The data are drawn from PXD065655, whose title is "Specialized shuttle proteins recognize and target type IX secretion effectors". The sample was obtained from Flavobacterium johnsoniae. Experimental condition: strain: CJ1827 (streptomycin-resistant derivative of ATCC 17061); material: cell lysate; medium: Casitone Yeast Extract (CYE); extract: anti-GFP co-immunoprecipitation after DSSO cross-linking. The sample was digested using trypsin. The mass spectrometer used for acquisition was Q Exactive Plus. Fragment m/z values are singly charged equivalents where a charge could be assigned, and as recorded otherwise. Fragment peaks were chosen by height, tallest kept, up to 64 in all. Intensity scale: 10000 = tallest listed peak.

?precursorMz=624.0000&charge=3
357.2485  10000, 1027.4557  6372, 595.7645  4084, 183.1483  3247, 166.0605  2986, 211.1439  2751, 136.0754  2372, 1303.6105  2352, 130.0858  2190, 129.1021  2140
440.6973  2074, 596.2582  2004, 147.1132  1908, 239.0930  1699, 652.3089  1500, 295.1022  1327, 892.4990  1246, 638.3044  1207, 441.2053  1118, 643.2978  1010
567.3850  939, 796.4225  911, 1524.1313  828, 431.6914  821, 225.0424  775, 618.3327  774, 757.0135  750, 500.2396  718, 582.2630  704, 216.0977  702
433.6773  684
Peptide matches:
#1 [+27.9949]-HLDDRNTFYLPIPLK, fairly high
Calculated monoisotopic mass: 1868.9785 Da; Mass error: -0.2 ppm; Explained intensity: 78%; Bonds covered: 8 of 14
Fragment ions: 147.11 y1, 357.25 y3, 567.39 y5, 796.42 y13^2, 166.06 b1, 440.70 b7^2, 1027.46 b8, 595.76 b9^2, 1303.61 b10, 652.31 b10^2, 129.10 y1-H2O, 130.09 y1-NH3, 431.69 b7-H2O^2, 643.30 b10-H2O^2, 183.15 internal LP-CO, 211.14 internal LP, 216.10 internal NT, 136.08 immonium Y